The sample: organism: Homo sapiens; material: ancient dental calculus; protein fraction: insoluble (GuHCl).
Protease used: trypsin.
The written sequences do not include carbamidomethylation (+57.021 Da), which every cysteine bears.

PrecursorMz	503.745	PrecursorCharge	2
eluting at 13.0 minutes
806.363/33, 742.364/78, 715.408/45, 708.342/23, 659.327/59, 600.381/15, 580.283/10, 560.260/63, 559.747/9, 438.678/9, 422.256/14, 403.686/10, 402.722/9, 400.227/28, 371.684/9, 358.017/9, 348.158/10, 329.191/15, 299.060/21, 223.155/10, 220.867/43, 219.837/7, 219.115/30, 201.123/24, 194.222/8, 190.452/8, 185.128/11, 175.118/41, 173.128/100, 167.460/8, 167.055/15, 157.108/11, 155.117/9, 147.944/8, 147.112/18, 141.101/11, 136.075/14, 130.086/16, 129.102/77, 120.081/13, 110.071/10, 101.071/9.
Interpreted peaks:
175.118 y1 +R
329.191 y3 +PG
400.227 y4 +A
560.260 y5 +C
659.327 y6 +V
806.363 y7 +M[Oxidation]
403.686 y7²⁺
201.123 b2 +TV
348.158 b3 +M[Oxidation]
157.108 y1-H2O
742.364 y7-CH4SO
371.684 y7-CH4SO²⁺
173.128 a2
What it could be:
1. TVM[Oxidation]VCAPGR (99%)
Mods: oxidation on M3; Monoisotopic mass: 1005.4736 Da; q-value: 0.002; Precursor neutral mass: 1005.475 Da; Residues the ladder does not order: T1-V2, P7-G8